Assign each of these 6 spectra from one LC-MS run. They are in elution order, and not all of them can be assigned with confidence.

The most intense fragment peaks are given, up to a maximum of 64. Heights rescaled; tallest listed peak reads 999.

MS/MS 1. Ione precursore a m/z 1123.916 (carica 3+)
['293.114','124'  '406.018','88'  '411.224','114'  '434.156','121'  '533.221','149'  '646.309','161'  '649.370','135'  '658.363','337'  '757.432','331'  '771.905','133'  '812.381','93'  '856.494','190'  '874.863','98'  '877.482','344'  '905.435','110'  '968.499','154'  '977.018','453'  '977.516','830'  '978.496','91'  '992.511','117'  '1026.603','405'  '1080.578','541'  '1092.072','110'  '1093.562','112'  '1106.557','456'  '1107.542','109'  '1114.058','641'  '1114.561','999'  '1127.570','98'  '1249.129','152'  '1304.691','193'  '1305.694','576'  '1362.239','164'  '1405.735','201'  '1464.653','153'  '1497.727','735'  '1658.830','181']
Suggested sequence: MAC(cam)AVLLLDKAPTFHHM(ox)QVLVNTVKQEMK selected as M+1 [fairly confident]
Order taken from the database: M1-A4, D9-K10, P12-V21, N22-K29
Matched peaks:
['293.114','124'[unknown]  '406.018','88'[unknown]  '411.224','114'[unknown]  '434.156','121'[b4]  '533.221','149'[b5]  '646.309','161'[b6]  '649.370','135'[unknown]  '658.363','337'[unknown]  '757.432','331'[unknown]  '771.905','133'[unknown]  '812.381','93'[unknown]  '856.494','190'[unknown]  '874.863','98'[unknown]  '877.482','344'[unknown]  '905.435','110'[unknown]  '968.499','154'[unknown]  '977.018','453'[unknown]  '977.516','830'[y8]  '978.496','91'[unknown]  '992.511','117'[unknown]  '1026.603','405'[unknown]  '1080.578','541'[unknown]  '1092.072','110'[y18(2+)]  '1093.562','112'[unknown]  '1106.557','456'[unknown]  '1107.542','109'[unknown]  '1114.058','641'[unknown]  '1114.561','999'[unknown]  '1127.570','98'[y19(2+)]  '1249.129','152'[y21(2+)]  '1304.691','193'[unknown]  '1305.694','576'[y22(2+)]  '1362.239','164'[y23(2+)]  '1405.735','201'[unknown]  '1464.653','153'[unknown]  '1497.727','735'[unknown]  '1658.830','181'[unknown]]

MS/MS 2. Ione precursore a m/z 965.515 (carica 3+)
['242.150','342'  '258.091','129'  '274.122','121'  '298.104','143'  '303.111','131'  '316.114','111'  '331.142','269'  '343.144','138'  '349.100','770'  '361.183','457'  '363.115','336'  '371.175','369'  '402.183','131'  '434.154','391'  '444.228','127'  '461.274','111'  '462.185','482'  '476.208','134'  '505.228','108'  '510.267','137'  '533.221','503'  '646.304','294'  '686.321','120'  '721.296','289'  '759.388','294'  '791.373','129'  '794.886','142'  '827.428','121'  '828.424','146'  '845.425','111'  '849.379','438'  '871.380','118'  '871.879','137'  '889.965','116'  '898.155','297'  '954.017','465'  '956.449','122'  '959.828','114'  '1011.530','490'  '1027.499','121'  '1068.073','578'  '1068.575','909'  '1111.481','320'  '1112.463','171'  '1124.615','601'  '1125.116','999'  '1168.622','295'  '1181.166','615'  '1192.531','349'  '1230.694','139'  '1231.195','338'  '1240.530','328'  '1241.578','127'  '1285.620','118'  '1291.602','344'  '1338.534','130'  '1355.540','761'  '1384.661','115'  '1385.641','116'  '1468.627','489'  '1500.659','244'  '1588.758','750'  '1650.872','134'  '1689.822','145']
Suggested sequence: MAC(cam)AVLLLDK(cm)APTFHHMQVLVNTVK [doubtful]
Matched peaks:
['242.150','342'[unknown]  '258.091','129'[unknown]  '274.122','121'[unknown]  '298.104','143'[unknown]  '303.111','131'[int(AC(cam)A)]  '316.114','111'[unknown]  '331.142','269'[int(C(cam)AV)]  '343.144','138'[unknown]  '349.100','770'[unknown]  '361.183','457'[unknown]  '363.115','336'[b3]  '371.175','369'[unknown]  '402.183','131'[int(AC(cam)AV)]  '434.154','391'[b4]  '444.228','127'[int(C(cam)AVL)]  '461.274','111'[y4]  '462.185','482'[unknown]  '476.208','134'[unknown]  '505.228','108'[a5]  '510.267','137'[unknown]  '533.221','503'[b5]  '646.304','294'[b6]  '686.321','120'[unknown]  '721.296','289'[unknown]  '759.388','294'[b7]  '791.373','129'[unknown]  '794.886','142'[unknown]  '827.428','121'[unknown]  '828.424','146'[unknown]  '845.425','111'[unknown]  '849.379','438'[unknown]  '871.380','118'[unknown]  '871.879','137'[unknown]  '889.965','116'[unknown]  '898.155','297'[y23(3+)]  '954.017','465'[unknown]  '956.449','122'[unknown]  '959.828','114'[precursor-NH3(3+)]  '1011.530','490'[unknown]  '1027.499','121'[unknown]  '1068.073','578'[unknown]  '1068.575','909'[y18(2+)]  '1111.481','320'[unknown]  '1112.463','171'[unknown]  '1124.615','601'[unknown]  '1125.116','999'[y19(2+)]  '1168.622','295'[unknown]  '1181.166','615'[unknown]  '1192.531','349'[unknown]  '1230.694','139'[unknown]  '1231.195','338'[y21(2+)]  '1240.530','328'[unknown]  '1241.578','127'[unknown]  '1285.620','118'[unknown]  '1291.602','344'[unknown]  '1338.534','130'[unknown]  '1355.540','761'[unknown]  '1384.661','115'[unknown]  '1385.641','116'[unknown]  '1468.627','489'[unknown]  '1500.659','244'[unknown]  '1588.758','750'[unknown]  '1650.872','134'[y14]  '1689.822','145'[unknown]]

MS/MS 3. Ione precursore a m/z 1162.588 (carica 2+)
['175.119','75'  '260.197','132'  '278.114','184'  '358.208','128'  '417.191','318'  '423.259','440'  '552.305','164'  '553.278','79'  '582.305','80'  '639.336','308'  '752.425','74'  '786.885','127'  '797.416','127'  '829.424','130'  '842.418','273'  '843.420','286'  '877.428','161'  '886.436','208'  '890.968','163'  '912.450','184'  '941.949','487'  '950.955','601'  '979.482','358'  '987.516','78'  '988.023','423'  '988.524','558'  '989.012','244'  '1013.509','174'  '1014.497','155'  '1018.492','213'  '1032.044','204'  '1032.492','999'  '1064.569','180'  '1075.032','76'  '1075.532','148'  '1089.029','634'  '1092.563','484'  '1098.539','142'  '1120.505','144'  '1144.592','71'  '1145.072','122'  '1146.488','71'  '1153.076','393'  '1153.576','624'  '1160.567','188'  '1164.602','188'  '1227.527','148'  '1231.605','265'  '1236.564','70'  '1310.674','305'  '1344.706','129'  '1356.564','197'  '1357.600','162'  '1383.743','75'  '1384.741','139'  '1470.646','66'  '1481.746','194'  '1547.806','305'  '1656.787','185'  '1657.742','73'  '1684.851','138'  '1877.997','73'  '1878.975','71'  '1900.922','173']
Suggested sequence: MERPSQLHLAFTC(cam)LSEYLK selected as M+1 [confident]
Order taken from the database: M1-E2, P4-L7
Matched peaks:
['175.119','75'[unknown]  '260.197','132'[y2]  '278.114','184'[unknown]  '358.208','128'[unknown]  '417.191','318'[b3]  '423.259','440'[y3]  '552.305','164'[y4]  '553.278','79'[unknown]  '582.305','80'[b10(2+)]  '639.336','308'[y5]  '752.425','74'[y6]  '786.885','127'[unknown]  '797.416','127'[unknown]  '829.424','130'[unknown]  '842.418','273'[b7]  '843.420','286'[b7 isotope]  '877.428','161'[b15-H2O(2+)]  '886.436','208'[b15(2+)]  '890.968','163'[unknown]  '912.450','184'[y7]  '941.949','487'[b16-H2O(2+)]  '950.955','601'[b16(2+)]  '979.482','358'[b8]  '987.516','78'[unknown]  '988.023','423'[unknown]  '988.524','558'[unknown]  '989.012','244'[unknown]  '1013.509','174'[y8]  '1014.497','155'[unknown]  '1018.492','213'[unknown]  '1032.044','204'[y17(2+)]  '1032.492','999'[b17(2+)]  '1064.569','180'[a9]  '1075.032','76'[unknown]  '1075.532','148'[b9-NH3]  '1089.029','634'[b18(2+)]  '1092.563','484'[b9]  '1098.539','142'[unknown]  '1120.505','144'[unknown]  '1144.592','71'[unknown]  '1145.072','122'[unknown]  '1146.488','71'[unknown]  '1153.076','393'[precursor-H2O(2+)]  '1153.576','624'[precursor-NH3(2+)]  '1160.567','188'[y9]  '1164.602','188'[unknown]  '1227.527','148'[unknown]  '1231.605','265'[y10]  '1236.564','70'[unknown]  '1310.674','305'[b11]  '1344.706','129'[y11]  '1356.564','197'[unknown]  '1357.600','162'[unknown]  '1383.743','75'[unknown]  '1384.741','139'[unknown]  '1470.646','66'[unknown]  '1481.746','194'[y12]  '1547.806','305'[unknown]  '1656.787','185'[unknown]  '1657.742','73'[unknown]  '1684.851','138'[b14]  '1877.997','73'[unknown]  '1878.975','71'[unknown]  '1900.922','173'[b16]]

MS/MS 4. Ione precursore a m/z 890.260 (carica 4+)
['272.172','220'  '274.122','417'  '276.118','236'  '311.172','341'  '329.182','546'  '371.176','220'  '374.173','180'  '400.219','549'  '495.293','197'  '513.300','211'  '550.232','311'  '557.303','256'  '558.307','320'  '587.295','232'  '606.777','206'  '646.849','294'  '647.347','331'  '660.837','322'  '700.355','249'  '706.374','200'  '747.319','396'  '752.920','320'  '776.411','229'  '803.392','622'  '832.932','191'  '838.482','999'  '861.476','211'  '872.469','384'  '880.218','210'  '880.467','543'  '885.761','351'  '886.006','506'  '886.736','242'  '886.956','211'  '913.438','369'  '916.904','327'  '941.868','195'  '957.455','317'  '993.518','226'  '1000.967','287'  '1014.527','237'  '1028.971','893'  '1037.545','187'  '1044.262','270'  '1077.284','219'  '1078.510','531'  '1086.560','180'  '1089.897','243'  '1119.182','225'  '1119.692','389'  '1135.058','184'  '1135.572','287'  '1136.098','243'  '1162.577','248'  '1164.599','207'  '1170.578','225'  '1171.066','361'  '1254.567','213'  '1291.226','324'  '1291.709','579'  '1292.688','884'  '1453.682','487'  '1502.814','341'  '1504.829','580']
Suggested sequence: NTIVGHILKPTIFALLLRVHPHSWLGHISMR selected as M+1 [tentative]
Matched peaks:
['272.172','220'[unknown]  '274.122','417'[unknown]  '276.118','236'[unknown]  '311.172','341'[b3-H2O]  '329.182','546'[b3]  '371.176','220'[unknown]  '374.173','180'[unknown]  '400.219','549'[unknown]  '495.293','197'[unknown]  '513.300','211'[unknown]  '550.232','311'[unknown]  '557.303','256'[unknown]  '558.307','320'[unknown]  '587.295','232'[unknown]  '606.777','206'[unknown]  '646.849','294'[unknown]  '647.347','331'[unknown]  '660.837','322'[y11(2+)]  '700.355','249'[y6]  '706.374','200'[unknown]  '747.319','396'[unknown]  '752.920','320'[unknown]  '776.411','229'[unknown]  '803.392','622'[unknown]  '832.932','191'[unknown]  '838.482','999'[unknown]  '861.476','211'[unknown]  '872.469','384'[unknown]  '880.218','210'[unknown]  '880.467','543'[unknown]  '885.761','351'[precursor-NH3(4+)]  '886.006','506'[precursor-NH3(4+) isotope]  '886.736','242'[unknown]  '886.956','211'[unknown]  '913.438','369'[unknown]  '916.904','327'[unknown]  '941.868','195'[unknown]  '957.455','317'[unknown]  '993.518','226'[unknown]  '1000.967','287'[unknown]  '1014.527','237'[unknown]  '1028.971','893'[unknown]  '1037.545','187'[unknown]  '1044.262','270'[unknown]  '1077.284','219'[unknown]  '1078.510','531'[unknown]  '1086.560','180'[y9]  '1089.897','243'[unknown]  '1119.182','225'[b20(2+)]  '1119.692','389'[b20(2+) isotope]  '1135.058','184'[unknown]  '1135.572','287'[unknown]  '1136.098','243'[unknown]  '1162.577','248'[unknown]  '1164.599','207'[unknown]  '1170.578','225'[unknown]  '1171.066','361'[unknown]  '1254.567','213'[unknown]  '1291.226','324'[y22(2+)]  '1291.709','579'[unknown]  '1292.688','884'[unknown]  '1453.682','487'[unknown]  '1502.814','341'[unknown]  '1504.829','580'[unknown]]

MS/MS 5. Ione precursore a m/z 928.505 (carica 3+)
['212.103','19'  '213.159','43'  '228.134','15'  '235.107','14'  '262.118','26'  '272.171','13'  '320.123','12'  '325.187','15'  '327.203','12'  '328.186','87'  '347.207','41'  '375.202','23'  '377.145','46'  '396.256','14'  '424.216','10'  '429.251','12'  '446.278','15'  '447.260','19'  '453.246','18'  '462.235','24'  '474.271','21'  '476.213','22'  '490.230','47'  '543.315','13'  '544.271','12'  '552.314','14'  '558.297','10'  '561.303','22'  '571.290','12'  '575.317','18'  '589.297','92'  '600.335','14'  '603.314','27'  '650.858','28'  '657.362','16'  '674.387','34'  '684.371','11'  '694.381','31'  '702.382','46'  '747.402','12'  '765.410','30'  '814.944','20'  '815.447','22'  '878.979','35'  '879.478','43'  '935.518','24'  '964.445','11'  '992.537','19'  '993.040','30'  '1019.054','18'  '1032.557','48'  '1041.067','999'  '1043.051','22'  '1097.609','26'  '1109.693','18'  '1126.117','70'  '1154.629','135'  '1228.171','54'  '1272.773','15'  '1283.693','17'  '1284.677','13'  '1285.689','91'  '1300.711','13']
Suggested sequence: VLDFGGIPNLQVTQPITATQNFRPR selected as M+1 [confident]
Order taken from the database: V1-L2, F4-G5, T13-Q14, P15-R23, P24-R25
Matched peaks:
['212.103','19'[int(PN)]  '213.159','43'[b2]  '228.134','15'[int(NL)]  '235.107','14'[unknown]  '262.118','26'[int(NF)]  '272.171','13'[y2]  '320.123','12'[int(DFG)]  '325.187','15'[int(IPN)]  '327.203','12'[unknown]  '328.186','87'[b3]  '347.207','41'[unknown]  '375.202','23'[int(FGGI)]  '377.145','46'[int(DFGG)]  '396.256','14'[unknown]  '424.216','10'[unknown]  '429.251','12'[unknown]  '446.278','15'[unknown]  '447.260','19'[unknown]  '453.246','18'[int(PNLQ)]  '462.235','24'[unknown]  '474.271','21'[unknown]  '476.213','22'[unknown]  '490.230','47'[unknown]  '543.315','13'[unknown]  '544.271','12'[unknown]  '552.314','14'[int(PNLQV)]  '558.297','10'[unknown]  '561.303','22'[a6]  '571.290','12'[b6-H2O]  '575.317','18'[unknown]  '589.297','92'[b6]  '600.335','14'[unknown]  '603.314','27'[unknown]  '650.858','28'[y11(2+)]  '657.362','16'[unknown]  '674.387','34'[a7]  '684.371','11'[b7-H2O]  '694.381','31'[unknown]  '702.382','46'[b7]  '747.402','12'[unknown]  '765.410','30'[y13(2+)]  '814.944','20'[y14(2+)]  '815.447','22'[y14(2+) isotope]  '878.979','35'[y15(2+)]  '879.478','43'[y15(2+) isotope]  '935.518','24'[y16(2+)]  '964.445','11'[unknown]  '992.537','19'[y17(2+)]  '993.040','30'[y17(2+) isotope]  '1019.054','18'[unknown]  '1032.557','48'[y18-NH3(2+)]  '1041.067','999'[y18(2+)]  '1043.051','22'[unknown]  '1097.609','26'[y19(2+)]  '1109.693','18'[unknown]  '1126.117','70'[y20(2+)]  '1154.629','135'[b11]  '1228.171','54'[y22(2+)]  '1272.773','15'[unknown]  '1283.693','17'[y11-NH3]  '1284.677','13'[unknown]  '1285.689','91'[y23(2+)]  '1300.711','13'[y11]]

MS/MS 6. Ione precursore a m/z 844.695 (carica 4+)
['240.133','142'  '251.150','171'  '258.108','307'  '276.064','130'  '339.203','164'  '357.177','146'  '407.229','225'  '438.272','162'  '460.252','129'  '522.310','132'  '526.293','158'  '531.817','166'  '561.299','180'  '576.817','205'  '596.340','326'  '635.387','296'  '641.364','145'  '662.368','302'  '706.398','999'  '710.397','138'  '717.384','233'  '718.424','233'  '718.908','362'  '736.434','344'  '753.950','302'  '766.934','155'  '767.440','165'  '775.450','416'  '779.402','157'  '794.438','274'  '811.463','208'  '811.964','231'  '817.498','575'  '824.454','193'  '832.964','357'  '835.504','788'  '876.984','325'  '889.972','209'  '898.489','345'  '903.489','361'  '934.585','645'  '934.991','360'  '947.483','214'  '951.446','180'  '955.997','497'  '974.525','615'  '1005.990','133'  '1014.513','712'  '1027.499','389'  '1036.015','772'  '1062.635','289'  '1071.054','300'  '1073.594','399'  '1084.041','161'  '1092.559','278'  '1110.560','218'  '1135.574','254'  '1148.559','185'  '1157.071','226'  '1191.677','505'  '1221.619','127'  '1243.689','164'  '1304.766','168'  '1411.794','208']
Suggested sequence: unidentified

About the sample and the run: The sample derives from Nematostella vectensis. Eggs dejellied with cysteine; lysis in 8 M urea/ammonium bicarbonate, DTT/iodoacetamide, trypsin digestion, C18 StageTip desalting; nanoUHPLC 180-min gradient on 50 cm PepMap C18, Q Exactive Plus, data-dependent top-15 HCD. The peptides result from digestion with trypsin. The technique used to fragment the peptides was HCD.